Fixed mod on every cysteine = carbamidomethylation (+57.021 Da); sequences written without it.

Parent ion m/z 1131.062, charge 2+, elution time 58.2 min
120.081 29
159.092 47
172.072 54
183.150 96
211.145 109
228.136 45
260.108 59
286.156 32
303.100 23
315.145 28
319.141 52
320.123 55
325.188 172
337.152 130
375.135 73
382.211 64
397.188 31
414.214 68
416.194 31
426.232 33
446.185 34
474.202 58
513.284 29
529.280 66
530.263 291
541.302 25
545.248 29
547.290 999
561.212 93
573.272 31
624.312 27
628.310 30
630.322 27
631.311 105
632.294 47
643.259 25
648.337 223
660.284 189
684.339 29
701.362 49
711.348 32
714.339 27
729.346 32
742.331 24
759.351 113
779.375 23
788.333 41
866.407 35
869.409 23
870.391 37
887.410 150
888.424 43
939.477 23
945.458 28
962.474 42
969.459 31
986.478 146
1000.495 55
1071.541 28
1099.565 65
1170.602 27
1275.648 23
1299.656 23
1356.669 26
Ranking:
1. VDMQWVQVLAEGWATPLNGF: 99%
Monoisotopic mass: 2260.0987 Da
Protein: Bifunctional 3'-phosphoadenosine 5'-phosphosulfate synthase 1 (PAPSS1, O43252)
Location: 262-281
Observed mass: 2260.109 Da
Peak annotations: y5 at 547.29; y5-NH3 at 530.26; y6 at 648.34; b5 at 660.28; PLN internal at 325.19; b7 at 887.41; b8 at 986.48; y3 at 337.15; b6 at 759.35; PL internal at 211.15; y6-NH3 at 631.31; PL-CO internal at 183.15; DMQW internal at 561.21; DMQ internal at 375.14; QWV internal at 414.21; b9 at 1099.57; PLNG internal at 382.21; MQ internal at 260.11; b4 at 474.20; y3-NH3 at 320.12; NG internal at 172.07; y3-H2O at 319.14; y7-H2O at 701.36; imm. W at 159.09; VQ internal at 228.14; y8-NH3 at 888.42; y9 at 962.47; b7-NH3 at 870.39; MQW internal at 446.19; WV internal at 286.16; b8-NH3 at 969.46; GWAT internal at 416.19; WVQV internal at 513.28; imm. F at 120.08; QW internal at 315.15; y9-NH3 at 945.46; b10 at 1170.60; y6-H2O at 630.32; b12 at 1356.67; b5-NH3 at 643.26; b6-NH3 at 742.33; b7-H2O at 869.41; b11 at 1299.66; y12 at 1275.65

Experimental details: The biological material was derived from Homo sapiens. The method of fragmentation was HCD.